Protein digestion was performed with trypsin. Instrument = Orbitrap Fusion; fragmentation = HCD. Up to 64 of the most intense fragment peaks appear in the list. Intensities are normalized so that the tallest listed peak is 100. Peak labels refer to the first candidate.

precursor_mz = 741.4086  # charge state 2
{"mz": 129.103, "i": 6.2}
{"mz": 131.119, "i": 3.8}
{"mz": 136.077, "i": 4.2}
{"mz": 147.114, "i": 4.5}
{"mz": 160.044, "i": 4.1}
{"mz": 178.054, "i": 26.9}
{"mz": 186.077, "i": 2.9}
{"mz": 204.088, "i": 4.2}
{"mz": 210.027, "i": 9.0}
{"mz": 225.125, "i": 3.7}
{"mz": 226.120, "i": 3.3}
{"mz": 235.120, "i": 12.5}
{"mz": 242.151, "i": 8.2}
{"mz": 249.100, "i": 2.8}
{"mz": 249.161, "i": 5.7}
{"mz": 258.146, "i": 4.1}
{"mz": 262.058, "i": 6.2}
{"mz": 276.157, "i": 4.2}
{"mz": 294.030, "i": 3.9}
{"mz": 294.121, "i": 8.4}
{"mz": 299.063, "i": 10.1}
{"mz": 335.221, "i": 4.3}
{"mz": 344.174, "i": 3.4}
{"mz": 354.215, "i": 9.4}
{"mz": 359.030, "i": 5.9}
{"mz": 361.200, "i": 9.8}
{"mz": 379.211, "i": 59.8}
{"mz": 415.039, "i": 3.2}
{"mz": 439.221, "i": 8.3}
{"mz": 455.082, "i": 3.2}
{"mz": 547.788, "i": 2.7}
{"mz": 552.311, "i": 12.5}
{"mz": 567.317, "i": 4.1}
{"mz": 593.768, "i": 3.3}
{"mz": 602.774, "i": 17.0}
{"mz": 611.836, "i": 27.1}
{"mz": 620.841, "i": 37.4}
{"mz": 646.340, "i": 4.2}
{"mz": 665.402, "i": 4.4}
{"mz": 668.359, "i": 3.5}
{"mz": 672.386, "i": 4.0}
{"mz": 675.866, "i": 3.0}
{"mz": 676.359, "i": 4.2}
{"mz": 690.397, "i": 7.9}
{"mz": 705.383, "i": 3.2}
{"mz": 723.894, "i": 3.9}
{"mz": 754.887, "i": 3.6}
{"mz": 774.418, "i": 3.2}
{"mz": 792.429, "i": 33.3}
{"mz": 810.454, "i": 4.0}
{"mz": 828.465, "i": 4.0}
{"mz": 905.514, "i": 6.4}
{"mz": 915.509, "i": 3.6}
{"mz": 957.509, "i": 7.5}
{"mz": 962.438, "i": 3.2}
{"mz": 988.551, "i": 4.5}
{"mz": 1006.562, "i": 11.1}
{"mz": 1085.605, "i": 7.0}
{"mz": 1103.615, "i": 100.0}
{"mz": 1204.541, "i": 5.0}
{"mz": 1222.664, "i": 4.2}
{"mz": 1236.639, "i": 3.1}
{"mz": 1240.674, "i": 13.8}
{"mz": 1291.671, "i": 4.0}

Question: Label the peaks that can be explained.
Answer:
ion	m/z
y1	147.114
y2	276.157
y3	439.221
y4	567.317
y6	792.429
y7	905.514
y8	1006.562
y9	1103.615
y9^2	552.311
y10	1240.674
y10^2	620.841
b2	242.151
b3	379.211
b6	690.397
b8	915.509
b11^2	668.359
y1-18	129.103
y2-18	258.146
y6-18	774.418
y8-18	988.551
y9-18	1085.605
y10-18	1222.664
y10-18^2	611.836
y11-18^2	675.866
y11-17^2	676.359
b2-17	225.125
b3-18	361.200
b6-18	672.386
PQ internal	226.120
HP internal	235.120
PQK internal	354.215
PTLPQK internal	665.402
imm(Y)	136.077

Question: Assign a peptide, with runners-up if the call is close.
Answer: {"IQHPTLPQKYEK": "secure"}

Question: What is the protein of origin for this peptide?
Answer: Hypothetical (Monoheme) protein (KsCSTR_07900, Q1PZE7, Kuenenia stuttgartiensis), residues 122 to 133.

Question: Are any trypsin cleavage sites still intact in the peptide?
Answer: 1 altogether: after K9.